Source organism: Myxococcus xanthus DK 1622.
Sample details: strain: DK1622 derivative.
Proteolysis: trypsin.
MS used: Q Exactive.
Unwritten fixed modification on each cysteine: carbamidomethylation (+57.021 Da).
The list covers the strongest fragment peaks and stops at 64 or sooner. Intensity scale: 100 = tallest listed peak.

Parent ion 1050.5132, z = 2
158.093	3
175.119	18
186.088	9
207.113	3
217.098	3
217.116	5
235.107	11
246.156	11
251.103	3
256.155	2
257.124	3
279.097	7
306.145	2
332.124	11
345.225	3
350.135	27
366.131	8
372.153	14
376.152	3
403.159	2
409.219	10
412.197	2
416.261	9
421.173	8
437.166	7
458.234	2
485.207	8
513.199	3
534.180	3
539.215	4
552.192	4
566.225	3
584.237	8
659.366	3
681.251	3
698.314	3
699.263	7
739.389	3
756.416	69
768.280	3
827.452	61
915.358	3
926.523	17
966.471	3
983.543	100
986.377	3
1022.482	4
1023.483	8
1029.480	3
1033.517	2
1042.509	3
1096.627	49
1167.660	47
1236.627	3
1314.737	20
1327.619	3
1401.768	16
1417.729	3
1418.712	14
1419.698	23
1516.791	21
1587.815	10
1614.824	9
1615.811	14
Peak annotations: {"y1": 175.119, "y2": 246.156, "y3": 345.225, "y4": 416.261, "y6": 659.366, "y7": 756.416, "y8": 827.452, "y9": 926.523, "y10": 983.543, "y11": 1096.627, "y12": 1167.660, "y13": 1314.737, "y14": 1401.768, "y15": 1516.791, "y16": 1587.815, "b2": 235.107, "b3": 350.135, "b4": 513.199, "b5": 584.237, "b6": 699.263, "y1-NH3": 158.093, "y7-NH3": 739.389, "b2-H2O": 217.098, "b3-H2O": 332.124, "b5-H2O": 566.225, "b6-H2O": 681.251, "b7-H2O": 768.280, "b8-H2O": 915.358, "a2": 207.113, "a4": 485.207, "internal DY-CO": 251.103, "internal DY": 279.097, "internal SFA": 306.145, "internal SDY": 366.131, "internal APGW": 412.197, "internal ADSF": 421.173, "internal SDYA": 437.166}
Top candidate: FSDYADSFALGVAPGWAVAR
How sure: 0.99
PTMs: none
Precursor mass error: +0.3 ppm
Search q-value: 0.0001
Stretches of unproven order: F1-S2, G15-W16